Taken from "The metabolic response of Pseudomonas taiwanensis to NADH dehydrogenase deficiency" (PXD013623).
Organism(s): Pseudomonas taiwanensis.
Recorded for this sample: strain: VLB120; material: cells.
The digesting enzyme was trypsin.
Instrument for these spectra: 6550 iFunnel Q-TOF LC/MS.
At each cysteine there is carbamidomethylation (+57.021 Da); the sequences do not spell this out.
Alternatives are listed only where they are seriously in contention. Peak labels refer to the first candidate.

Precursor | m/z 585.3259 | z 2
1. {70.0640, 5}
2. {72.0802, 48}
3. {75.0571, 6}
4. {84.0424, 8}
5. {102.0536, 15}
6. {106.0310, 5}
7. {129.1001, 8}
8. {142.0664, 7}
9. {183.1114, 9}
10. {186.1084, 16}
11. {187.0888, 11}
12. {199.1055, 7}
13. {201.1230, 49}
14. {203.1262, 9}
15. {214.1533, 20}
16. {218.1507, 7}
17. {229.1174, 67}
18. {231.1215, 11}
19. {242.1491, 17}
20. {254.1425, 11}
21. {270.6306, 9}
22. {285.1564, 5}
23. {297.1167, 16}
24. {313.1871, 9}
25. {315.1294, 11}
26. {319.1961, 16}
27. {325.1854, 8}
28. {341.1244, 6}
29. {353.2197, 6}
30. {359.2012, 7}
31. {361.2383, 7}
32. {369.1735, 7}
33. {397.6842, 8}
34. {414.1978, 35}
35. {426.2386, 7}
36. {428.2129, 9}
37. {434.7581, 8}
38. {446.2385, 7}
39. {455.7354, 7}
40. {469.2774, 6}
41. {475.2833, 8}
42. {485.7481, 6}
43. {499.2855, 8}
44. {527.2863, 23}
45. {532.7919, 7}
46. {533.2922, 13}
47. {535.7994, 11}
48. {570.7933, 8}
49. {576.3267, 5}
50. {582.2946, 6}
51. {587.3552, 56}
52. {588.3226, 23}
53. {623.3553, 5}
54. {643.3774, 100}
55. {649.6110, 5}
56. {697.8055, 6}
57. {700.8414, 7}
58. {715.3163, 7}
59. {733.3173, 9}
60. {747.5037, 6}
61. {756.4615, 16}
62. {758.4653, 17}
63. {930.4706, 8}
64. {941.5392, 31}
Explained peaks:
218.1507,y2 +AK
319.1961,y3 +T
475.2833,y5 +GV
643.3774,y7 +PA
756.4615,y8 +L
941.5392,y10 +GQ
535.7994,y11++ +E
229.1174,b2 +VE
414.1978,b4 +GQ
527.2863,b5 +L
313.1871,y7-H2O++
201.1230,a2
499.2855,a5
576.3267,p-H2O++
214.1533,int QL-CO
242.1491,int QL
297.1167,int EGQ-H2O
315.1294,int EGQ
325.1854,int PAGV
428.2129,int EGQL
70.0640,immonium P
72.0802,immonium V
102.0536,immonium E
Assignment: VEGQLPAGVTAK [99%]
Mods: none; Elemental formula: C51H88N14O17; Theoretical neutral mass: 1168.6452 Da; Precursor mass error: -6.8 ppm; Backbone bonds with an ion: 7 of 11; Taxon: Pseudomonas taiwanensis; Stretches of unproven order: G3-Q4, P6-A7, G8-V9, A11-K12